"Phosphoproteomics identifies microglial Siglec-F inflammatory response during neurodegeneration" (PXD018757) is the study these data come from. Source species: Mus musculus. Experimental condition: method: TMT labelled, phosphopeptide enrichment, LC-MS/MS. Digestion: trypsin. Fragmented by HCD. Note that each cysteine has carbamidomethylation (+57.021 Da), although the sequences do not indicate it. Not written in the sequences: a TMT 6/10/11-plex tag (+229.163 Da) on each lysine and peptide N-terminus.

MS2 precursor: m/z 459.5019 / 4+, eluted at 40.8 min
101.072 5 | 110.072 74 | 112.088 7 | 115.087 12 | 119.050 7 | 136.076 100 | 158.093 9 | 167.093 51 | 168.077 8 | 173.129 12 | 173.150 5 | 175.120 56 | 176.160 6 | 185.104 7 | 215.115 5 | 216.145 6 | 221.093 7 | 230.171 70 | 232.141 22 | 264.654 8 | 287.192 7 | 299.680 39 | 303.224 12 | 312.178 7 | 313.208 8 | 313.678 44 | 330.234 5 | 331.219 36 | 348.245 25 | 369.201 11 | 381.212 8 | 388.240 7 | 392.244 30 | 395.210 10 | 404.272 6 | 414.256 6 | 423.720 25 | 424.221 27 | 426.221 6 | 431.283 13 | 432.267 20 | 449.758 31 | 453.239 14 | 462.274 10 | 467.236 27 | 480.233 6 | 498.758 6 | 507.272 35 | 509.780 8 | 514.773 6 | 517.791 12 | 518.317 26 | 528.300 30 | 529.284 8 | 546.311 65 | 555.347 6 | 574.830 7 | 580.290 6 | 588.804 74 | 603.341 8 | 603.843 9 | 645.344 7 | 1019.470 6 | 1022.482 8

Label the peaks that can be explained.
175.120 = y1+ +R, 312.178 = y2+ +H, 426.221 = y3+ +N, 392.244 = y4++ +K, 449.758 = y5++ +D, 507.272 = y6++ +D, 588.804 = y7++ +Y, 645.344 = y8++ +I, 331.219 = b1+ +T, 546.311 = b3+ +QS, 158.093 = y1-NH3+, 498.758 = y6-NH3++, 580.290 = y7-NH3++, 528.300 = b3-H2O+, 529.284 = b3-NH3+, 303.224 = a1+, 431.283 = a2+, 518.317 = a3+, 101.072 = Q immonium, 110.072 = H immonium, 112.088 = R-NH3 immonium, 136.076 = Y immonium, 230.171 = whole tag

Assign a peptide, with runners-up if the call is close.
{"TQSIYDDKNHR": "99%"}

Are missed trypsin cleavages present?
The enzyme failed to cut after K8, giving a count of 1.

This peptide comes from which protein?
Excitatory amino acid transporter 2 (Slc1a2, P43006), residues 518 to 528; the same sequence is also encoded elsewhere (other genes: 1).

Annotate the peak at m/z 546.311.
The identity of the m/z 546.311 peak is b3+: the first 3 residues (TQS), charge 1+.

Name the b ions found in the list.
b1 and b3.